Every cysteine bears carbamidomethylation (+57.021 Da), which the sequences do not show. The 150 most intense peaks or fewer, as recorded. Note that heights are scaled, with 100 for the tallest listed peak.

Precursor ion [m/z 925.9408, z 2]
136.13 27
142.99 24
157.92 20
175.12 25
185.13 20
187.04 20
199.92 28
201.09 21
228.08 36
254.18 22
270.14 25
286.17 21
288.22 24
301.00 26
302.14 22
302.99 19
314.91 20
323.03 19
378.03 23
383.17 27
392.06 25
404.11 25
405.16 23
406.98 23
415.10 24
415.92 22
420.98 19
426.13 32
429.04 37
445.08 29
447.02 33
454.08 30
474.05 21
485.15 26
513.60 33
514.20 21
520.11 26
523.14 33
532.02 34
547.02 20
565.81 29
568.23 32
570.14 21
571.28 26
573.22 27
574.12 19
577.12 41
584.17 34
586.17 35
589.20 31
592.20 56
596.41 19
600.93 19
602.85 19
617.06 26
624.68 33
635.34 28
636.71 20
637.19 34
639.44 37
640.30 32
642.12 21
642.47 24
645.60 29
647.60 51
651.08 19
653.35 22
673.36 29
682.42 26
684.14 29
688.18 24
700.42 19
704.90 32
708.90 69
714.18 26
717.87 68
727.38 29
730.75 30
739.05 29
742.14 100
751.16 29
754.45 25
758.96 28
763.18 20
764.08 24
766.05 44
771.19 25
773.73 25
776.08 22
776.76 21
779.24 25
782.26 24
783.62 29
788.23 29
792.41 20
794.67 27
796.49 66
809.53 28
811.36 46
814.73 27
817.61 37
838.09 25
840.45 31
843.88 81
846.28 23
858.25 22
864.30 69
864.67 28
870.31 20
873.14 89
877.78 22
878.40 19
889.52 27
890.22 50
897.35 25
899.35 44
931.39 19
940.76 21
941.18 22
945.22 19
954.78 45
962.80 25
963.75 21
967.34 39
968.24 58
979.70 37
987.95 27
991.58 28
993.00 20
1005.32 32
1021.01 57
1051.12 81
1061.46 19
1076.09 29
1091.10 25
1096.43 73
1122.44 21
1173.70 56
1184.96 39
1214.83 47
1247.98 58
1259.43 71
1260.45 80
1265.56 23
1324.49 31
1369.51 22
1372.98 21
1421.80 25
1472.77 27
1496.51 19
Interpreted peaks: 136.13 is Y immonium | 175.12 is y1 | 301.00 is b3 | 415.10 is b4 | 485.15 is y3 | 586.17 is y4 | 673.36 is b6-H2O | 776.08 is y12²⁺ | 846.28 is y6 | 931.39 is b8-NH3 | 1005.32 is b9 | 1265.56 is b11
Shortlist:
  TAQNLYEQGFITYM[Oxidation]R: fairly confident
Calculated mass: 1849.8669 Da | Precursor mass error: +0.1 ppm | Intensity explained: 7% | Bond coverage: 6 of 14 | Protein's organism: Trichodesmium erythraeum | Precursor neutral mass: 1849.867 Da | Order not fixed by the main ion series: T1-Q3, L5-G9, F10-I11, Y13-M14

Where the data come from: The origin of the sample is Trichodesmium erythraeum IMS101. Enzyme: trypsin. These spectra were measured on Orbitrap Fusion. Expect fragment mass errors of up to 0.5 m/z.